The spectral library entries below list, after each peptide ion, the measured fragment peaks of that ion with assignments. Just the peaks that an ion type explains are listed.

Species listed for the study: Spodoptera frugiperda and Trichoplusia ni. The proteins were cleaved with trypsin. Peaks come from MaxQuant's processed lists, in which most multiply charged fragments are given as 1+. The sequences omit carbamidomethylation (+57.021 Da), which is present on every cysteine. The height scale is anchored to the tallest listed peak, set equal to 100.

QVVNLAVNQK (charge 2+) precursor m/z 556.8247
129.102 | 100 [y1-18]
130.086 | 27 [y1-17]
147.113 | 39 [y1]
200.139 | 90 [a2]
210.124 | 30 [b2-18]
211.107 | 11 [b2-17]
228.134 | 41 [b2]
258.144 | 20 [y2-17]
275.171 | 14 [y2]
299.172 | 12 [int NLA]
310.177 | 23 [b3-17]
327.203 | 14 [b3]
342.176 | 12 [int VNQ]
372.188 | 18 [y3-17]
389.215 | 48 [y3]
398.241 | 16 [int VNLA]
488.282 | 31 [y4]
537.308 | 14 [b5-17]
559.318 | 38 [y5]
607.356 | 21 [b6-18]
786.448 | 23 [y7]
885.516 | 24 [y8]
Chance of being right: 99%